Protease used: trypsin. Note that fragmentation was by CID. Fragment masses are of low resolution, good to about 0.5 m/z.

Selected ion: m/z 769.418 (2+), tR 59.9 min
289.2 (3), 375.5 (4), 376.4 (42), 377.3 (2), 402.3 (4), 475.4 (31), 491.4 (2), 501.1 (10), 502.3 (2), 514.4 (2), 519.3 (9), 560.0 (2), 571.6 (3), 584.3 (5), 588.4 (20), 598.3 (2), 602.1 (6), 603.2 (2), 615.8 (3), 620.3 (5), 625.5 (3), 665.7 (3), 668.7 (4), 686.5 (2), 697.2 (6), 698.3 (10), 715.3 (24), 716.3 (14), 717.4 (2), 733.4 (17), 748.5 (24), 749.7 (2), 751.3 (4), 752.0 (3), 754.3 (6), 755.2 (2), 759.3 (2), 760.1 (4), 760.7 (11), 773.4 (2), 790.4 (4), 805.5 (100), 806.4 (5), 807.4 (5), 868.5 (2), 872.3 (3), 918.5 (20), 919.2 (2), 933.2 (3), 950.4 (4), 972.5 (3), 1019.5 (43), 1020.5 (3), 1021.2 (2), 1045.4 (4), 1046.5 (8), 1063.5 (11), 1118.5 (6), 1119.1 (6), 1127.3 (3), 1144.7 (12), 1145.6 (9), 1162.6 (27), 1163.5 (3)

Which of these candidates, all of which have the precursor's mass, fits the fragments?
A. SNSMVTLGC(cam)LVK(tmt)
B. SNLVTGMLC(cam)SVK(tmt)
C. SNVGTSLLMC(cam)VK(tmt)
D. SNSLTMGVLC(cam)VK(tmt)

The answer is A.

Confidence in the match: confident
Peak identities: 289.2 = b3; 376.4 = y1; 377.3 = y1 isotope; 402.3 = b4-H2O; 475.4 = y2; 501.1 = b5-H2O; 519.3 = b5; 588.4 = y3; 620.3 = b6; 625.5 = y9 2+; 715.3 = b7-H2O; 716.3 = b7-H2O isotope; 733.4 = b7; 748.5 = y4; 749.7 = y4 isotope; 760.7 = precursor-H2O 2+; 773.4 = b8-NH3; 790.4 = b8; 805.5 = y5; 806.4 = y5 isotope; 918.5 = y6; 950.4 = b9; 1019.5 = y7; 1020.5 = y7 isotope; 1046.5 = b10-NH3; 1063.5 = b10; 1144.7 = b11-H2O; 1162.6 = b11; 1163.5 = b11 isotope